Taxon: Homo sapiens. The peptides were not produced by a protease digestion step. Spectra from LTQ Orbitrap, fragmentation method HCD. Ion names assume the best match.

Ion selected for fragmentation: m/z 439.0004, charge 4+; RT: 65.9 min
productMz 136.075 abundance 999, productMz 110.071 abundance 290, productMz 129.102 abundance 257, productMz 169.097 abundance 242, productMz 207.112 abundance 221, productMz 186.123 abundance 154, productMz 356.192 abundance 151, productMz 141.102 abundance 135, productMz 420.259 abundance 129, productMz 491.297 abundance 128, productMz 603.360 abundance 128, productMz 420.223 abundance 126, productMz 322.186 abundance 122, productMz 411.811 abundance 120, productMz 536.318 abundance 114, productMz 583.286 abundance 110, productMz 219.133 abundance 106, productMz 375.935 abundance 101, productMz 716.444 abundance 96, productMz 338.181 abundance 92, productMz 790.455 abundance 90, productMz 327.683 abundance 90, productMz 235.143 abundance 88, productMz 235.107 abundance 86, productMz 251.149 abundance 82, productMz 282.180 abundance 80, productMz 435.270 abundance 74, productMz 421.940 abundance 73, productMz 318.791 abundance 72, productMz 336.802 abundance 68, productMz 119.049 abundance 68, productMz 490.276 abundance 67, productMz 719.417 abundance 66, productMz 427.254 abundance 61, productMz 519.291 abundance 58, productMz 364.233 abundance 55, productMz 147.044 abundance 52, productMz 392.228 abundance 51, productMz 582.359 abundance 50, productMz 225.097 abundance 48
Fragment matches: 219.133 is y2, 356.192 is y3, 235.143 is y4^2+, 582.359 is y5, 719.417 is y6, 790.455 is y7, 536.318 is y10^2+, 235.107 is b2, 420.223 is b4, 583.286 is b5, 338.181 is y3-H2O, 207.112 is a2, 392.228 is a4, 141.102 is PA-CO internal, 169.097 is PA internal, 186.123 is GK internal, 225.097 is HS internal, 251.149 is HL internal, 282.180 is PAI internal, 322.186 is IAH internal, 364.233 is HLI internal, 435.270 is IAHL internal, 490.276 is PAIAH internal, 603.360 is PAIAHL internal, 110.071 is H immonium, 136.075 is Y immonium
Top hit: YAGKYVPAIAHLIHSL
Match probability: 0.99
PTMs: none | Molecular formula: C84H129N21O20 | Calculated monoisotopic mass: 1751.9723 Da | Observed mass: 1751.972 Da